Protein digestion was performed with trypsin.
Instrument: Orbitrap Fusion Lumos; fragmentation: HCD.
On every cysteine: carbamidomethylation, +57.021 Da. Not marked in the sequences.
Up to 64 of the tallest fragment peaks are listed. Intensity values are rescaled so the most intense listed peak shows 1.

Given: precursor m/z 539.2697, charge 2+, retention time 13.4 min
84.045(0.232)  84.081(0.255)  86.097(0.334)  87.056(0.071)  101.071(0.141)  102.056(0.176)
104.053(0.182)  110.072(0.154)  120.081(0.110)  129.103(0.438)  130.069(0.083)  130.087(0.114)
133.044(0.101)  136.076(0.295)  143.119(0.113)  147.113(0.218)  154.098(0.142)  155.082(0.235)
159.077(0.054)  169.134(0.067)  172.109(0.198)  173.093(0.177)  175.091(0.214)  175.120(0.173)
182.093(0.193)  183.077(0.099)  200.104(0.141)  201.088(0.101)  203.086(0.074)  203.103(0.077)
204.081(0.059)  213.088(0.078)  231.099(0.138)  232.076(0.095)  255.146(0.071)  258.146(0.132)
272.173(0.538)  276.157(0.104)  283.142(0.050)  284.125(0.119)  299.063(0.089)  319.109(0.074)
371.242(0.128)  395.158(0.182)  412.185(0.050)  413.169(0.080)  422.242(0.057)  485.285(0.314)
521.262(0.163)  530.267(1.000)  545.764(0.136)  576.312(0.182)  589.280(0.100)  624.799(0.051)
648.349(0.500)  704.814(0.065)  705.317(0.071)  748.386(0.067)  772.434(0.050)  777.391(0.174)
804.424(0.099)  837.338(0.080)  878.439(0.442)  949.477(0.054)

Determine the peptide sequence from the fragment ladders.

For precursor m/z 539.2697 and charge 2+: neutral mass 1076.525 Da.

The y-ion series, read from the C-terminus, with a start of 19.018 (water plus a proton):
y1 175.120: +156.102 = R
y2 272.173: +97.053 = P
y3 371.242: +99.069 = V
y4 485.285: +114.043 = N
y5 648.349: +163.064 = Y
y6 777.391: +129.042 = E
y7 878.439: +101.048 = T
y8 949.477: +71.038 = A
Delta mass, final y ion to intact peptide (MH+): 128.06 = Q

We match the spectrum to QATEYNVPR, calculated mass 1076.525 Da.

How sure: secure
Peak assignments: y1 at 175.120, y2 at 272.173, y3 at 371.242, y4 at 485.285, y5 at 648.349, y6 at 777.391, y7 at 878.439, y8 at 949.477, b2 at 200.104, y2-NH3 at 255.146, b2-H2O at 182.093, b2-NH3 at 183.077, b3-H2O at 283.142, b3-NH3 at 284.125, b4-H2O at 412.185, b4-NH3 at 413.169, a1 at 101.071, a2 at 172.109, precursor-H2O++ at 530.267, int AT-H2O at 155.082, int AT at 173.093, int TE-CO at 203.103, int TE-H2O at 213.088, int TE at 231.099, imm E-H2O at 84.045, imm N at 87.056, imm E at 102.056, imm Y at 136.076